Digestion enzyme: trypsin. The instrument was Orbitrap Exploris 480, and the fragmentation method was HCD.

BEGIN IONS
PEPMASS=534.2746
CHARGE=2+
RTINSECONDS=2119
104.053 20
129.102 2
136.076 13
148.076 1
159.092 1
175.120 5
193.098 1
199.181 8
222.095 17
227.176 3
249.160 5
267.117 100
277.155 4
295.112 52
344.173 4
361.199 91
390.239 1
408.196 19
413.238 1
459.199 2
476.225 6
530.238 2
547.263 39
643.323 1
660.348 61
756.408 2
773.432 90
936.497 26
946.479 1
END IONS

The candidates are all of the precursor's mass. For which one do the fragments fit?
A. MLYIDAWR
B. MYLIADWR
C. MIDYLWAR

Chosen: B (MYLIADWR). Tally of matched b and y ions: 6 for A, 9 for B and 2 for C.

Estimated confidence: 0.99
Fragment ions: imm. M (104.053) | imm. Y (136.076) | imm. W (159.092) | y1 (175.120) | int LI-28 (199.181) | int LI (227.176) | int YL-28 (249.160) | a2 (267.117) | int YL (277.155) | b2 (295.112) | y2-17 (344.173) | y2 (361.199) | int YLI (390.239) | b3 (408.196) | int LIAD (413.238) | y3-17 (459.199) | y3 (476.225) | y4-17 (530.238) | y4 (547.263) | y5-17 (643.323) | y5 (660.348) | y6-17 (756.408) | y6 (773.432) | y7 (936.497)